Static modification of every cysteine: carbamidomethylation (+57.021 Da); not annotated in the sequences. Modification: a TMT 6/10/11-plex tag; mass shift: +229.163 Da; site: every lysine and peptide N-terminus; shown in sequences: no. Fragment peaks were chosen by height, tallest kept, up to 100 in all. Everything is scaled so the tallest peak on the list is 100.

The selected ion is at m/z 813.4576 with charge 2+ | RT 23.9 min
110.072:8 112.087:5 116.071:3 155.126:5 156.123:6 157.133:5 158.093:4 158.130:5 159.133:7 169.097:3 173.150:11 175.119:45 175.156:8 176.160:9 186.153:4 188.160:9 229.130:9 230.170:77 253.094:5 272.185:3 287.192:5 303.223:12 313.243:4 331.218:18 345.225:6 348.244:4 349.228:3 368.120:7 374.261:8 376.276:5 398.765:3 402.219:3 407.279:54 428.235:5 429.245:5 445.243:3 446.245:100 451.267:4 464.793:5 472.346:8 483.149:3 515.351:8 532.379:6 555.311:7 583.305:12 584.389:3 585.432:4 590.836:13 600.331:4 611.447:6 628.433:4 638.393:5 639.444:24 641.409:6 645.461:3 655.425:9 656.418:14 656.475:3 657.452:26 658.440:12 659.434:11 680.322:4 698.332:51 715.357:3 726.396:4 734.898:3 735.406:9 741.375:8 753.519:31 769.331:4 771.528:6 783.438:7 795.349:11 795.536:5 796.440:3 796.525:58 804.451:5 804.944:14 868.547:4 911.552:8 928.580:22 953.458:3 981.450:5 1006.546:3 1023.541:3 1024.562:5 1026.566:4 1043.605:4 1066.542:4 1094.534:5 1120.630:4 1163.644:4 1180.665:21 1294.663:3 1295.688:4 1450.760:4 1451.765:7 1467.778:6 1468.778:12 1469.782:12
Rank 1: TDHDDPALKR [0.99]
Chemical formula: C64[13C]8H118N18[15N]2O22; Explained intensity: 63%; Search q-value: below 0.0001; Source protein: Cartilage intermediate layer protein 2 (Cilp2, D3Z7H8); Residues: 853-862; Species: Mus musculus; Order not shown by the fragments: P6-A7
Labelled peaks:
mz,ion
175.119,y1
532.379,y2
645.461,y3
407.279,y5(2+)
928.580,y6
464.793,y6(2+)
1043.605,y7
1180.665,y8
590.836,y8(2+)
1295.688,y9
331.218,b1
446.245,b2
583.305,b3
698.332,b4
981.450,b7
1094.534,b8
726.396,b9(2+)
158.093,y1-NH3
515.351,y2-NH3
628.433,y3-NH3
796.525,y5-NH3
398.765,y5-NH3(2+)
911.552,y6-NH3
1163.644,y8-NH3
428.235,b2-H2O
680.322,b4-H2O
795.349,b5-H2O
303.223,a1
555.311,a3
953.458,a7
1066.542,a8
804.451,parent-H2O(2+)
804.944,parent-NH3(2+)
169.097,internal-PA
253.094,internal-DH
368.120,internal-DHD
483.149,internal-DHDD
639.444,internal-PALK
110.072,imm(H)
112.087,imm(R-NH3)
230.170,cleaved tag

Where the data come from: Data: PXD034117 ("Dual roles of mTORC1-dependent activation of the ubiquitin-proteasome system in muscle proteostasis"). Species: Mus musculus. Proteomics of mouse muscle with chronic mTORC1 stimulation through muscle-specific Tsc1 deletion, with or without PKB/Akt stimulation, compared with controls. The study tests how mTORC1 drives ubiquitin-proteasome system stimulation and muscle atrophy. Experimental condition: material: skeletal muscle. Protein cleavage by trypsin. Spectra from Q Exactive HF.